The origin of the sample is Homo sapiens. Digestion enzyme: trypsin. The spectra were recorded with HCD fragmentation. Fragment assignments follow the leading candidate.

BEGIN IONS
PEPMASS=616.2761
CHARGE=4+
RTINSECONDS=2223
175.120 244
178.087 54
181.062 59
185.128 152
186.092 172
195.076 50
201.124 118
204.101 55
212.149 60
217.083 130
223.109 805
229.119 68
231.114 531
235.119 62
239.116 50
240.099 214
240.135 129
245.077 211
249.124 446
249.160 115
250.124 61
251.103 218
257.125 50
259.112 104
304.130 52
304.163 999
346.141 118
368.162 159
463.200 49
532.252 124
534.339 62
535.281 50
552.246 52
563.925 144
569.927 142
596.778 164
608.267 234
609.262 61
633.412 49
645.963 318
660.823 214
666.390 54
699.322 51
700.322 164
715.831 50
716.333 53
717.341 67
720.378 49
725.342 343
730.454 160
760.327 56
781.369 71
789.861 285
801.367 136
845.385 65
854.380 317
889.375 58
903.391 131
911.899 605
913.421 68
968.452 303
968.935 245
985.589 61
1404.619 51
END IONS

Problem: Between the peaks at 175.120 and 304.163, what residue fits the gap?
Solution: For a gap of 129.043, the match is glutamate (E), with residue mass 129.043.

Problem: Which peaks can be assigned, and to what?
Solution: {"175.12": "y1 +R", "304.16": "y2 +E", "368.16": "y5++ +C[Carbamidomethyl]RD", "532.25": "y8++ +KAE", "596.78": "y9++ +E", "660.82": "y10++ +K", "725.34": "y11++ +E", "789.86": "y12++ +E", "854.38": "y13++ +E", "569.93": "y13+++", "911.90": "y14++ +D", "608.27": "y14+++", "968.45": "y15++ +L", "645.96": "y15+++", "700.32": "y16+++ +Y", "716.33": "y11-H2O++", "845.39": "y13-H2O++", "903.39": "y14-NH3++", "259.11": "b2-H2O", "346.14": "b3-H2O", "249.12": "a2", "201.12": "LD-CO internal", "217.08": "DE-CO internal", "223.11": "SY-CO internal", "229.12": "LD internal", "245.08": "DE internal", "251.10": "SY internal"}

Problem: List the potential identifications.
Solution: EFSYLDEEEKEKAEC[Carbamidomethyl]RDER
Match confidence: 99%
Alternative assignments: n/a

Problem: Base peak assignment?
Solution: The peak at m/z 304.163 is y2: the last 2 residues (ER), charge 1+.

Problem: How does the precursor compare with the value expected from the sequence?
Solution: Calculated m/z: 616.2749; error: +2.0 ppm.

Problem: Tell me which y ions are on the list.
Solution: y1, y2, y5, y8, y9, y10, y11, y12, y13, y14, y15 and y16.